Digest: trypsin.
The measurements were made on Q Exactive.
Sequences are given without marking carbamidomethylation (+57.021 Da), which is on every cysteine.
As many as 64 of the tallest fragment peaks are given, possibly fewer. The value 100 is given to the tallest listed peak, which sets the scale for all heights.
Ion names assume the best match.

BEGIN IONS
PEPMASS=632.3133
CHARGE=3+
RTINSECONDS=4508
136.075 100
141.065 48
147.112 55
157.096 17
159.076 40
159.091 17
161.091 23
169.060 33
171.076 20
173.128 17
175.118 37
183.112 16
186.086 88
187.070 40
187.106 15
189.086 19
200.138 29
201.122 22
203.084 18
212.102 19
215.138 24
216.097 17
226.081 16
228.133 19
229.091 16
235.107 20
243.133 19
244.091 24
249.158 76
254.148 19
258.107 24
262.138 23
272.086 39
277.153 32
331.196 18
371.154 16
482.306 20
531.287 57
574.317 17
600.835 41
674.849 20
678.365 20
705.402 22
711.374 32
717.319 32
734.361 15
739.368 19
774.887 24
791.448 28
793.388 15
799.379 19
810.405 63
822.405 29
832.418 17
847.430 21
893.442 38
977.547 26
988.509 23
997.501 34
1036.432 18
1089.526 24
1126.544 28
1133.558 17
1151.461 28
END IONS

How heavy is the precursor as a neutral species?
By the relation M = (m/z − 1.00728) × 3, M is 1893.918 Da.

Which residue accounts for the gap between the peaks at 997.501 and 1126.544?
The residue mass of glutamate (E) is 129.043, which matches the gap of 129.043.

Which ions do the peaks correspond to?
147.112 y1 +K, 262.138 y2 +D, 574.317 y5 +ALQ, 711.374 y6 +H, 997.501 y9 +SAQ, 1126.544 y10 +E, 734.361 y13++ +NNL, 186.086 b2 +AN, 822.405 y7-NH3, 893.442 y8-NH3, 169.060 b2-NH3

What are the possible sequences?
ANLENNLESAQHALQDK, probability 99%

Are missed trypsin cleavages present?
It has none.

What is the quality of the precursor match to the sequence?
Error 0.0 ppm vs. calculated m/z 632.3133.

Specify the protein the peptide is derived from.
Early endosome antigen 1 (EEA1, A0A671X967), residues 652 to 668.